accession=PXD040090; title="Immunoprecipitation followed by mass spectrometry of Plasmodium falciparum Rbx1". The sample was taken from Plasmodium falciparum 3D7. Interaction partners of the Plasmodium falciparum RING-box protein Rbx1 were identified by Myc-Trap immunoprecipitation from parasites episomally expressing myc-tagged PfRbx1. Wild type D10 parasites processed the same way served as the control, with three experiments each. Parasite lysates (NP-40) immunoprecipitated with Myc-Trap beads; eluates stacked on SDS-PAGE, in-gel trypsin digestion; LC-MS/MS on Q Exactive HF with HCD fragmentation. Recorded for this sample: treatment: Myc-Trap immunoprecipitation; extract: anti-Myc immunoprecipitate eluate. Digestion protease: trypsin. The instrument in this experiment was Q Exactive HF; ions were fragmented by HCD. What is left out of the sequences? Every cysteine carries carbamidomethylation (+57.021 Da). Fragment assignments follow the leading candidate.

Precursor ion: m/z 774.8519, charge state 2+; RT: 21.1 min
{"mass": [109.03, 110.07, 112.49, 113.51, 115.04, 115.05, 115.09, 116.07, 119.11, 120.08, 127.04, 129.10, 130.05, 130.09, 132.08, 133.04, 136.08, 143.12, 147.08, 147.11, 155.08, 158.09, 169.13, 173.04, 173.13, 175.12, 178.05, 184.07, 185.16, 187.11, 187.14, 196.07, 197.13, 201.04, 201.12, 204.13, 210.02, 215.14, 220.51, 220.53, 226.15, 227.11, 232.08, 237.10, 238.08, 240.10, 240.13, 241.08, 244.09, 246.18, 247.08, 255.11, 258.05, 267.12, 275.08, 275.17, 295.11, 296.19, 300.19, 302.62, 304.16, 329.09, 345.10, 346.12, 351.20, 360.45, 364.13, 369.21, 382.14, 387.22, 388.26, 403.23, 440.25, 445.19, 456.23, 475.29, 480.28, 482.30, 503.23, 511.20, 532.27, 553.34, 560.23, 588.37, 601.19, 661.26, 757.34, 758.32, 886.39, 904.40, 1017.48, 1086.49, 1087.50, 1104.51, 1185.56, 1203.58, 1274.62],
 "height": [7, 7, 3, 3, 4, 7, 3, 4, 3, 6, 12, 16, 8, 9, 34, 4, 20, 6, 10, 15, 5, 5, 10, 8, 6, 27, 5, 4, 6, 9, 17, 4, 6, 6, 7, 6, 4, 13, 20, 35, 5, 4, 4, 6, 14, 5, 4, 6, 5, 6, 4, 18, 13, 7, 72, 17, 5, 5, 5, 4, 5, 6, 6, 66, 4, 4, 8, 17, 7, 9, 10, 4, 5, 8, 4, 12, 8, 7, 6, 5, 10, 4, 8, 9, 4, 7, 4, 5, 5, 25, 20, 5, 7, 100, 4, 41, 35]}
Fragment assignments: C(cam) immonium 133.04, y_1-NH3 158.09, SL-CO internal 173.13, y_1 175.12, VS internal 187.11, SL internal 201.12, CA internal 232.08, EN internal 244.09, a_2 247.08, b_2-NH3 258.05, b_2 275.08, VSL internal 300.19, y_2 304.16, b_3-NH3 329.09, b_3 346.12, y_3 403.23, b_4 445.19, y_4 532.27, y_7-H2O 886.39, y_7 904.40, y_8 1017.48, y_9-H2O 1086.49, y_9-NH3 1087.50, y_9 1104.51, y_10-H2O 1185.56, y_10 1203.58, y_11 1274.62
Likeliest peptide: NCAVSLENEEVER (confident)
Modified residues: only the fixed ones | Formula: C61H101N19O26S | Precursor error: +0.4 ppm | Explained intensity: 46% | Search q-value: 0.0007 | Protein match: non-specific serine/threonine protein kinase (PF3D7_0317200, O77385) | Protein positions: 701-713 | Species: Plasmodium falciparum | Stretches of unproven order: N1-C2, E7-E9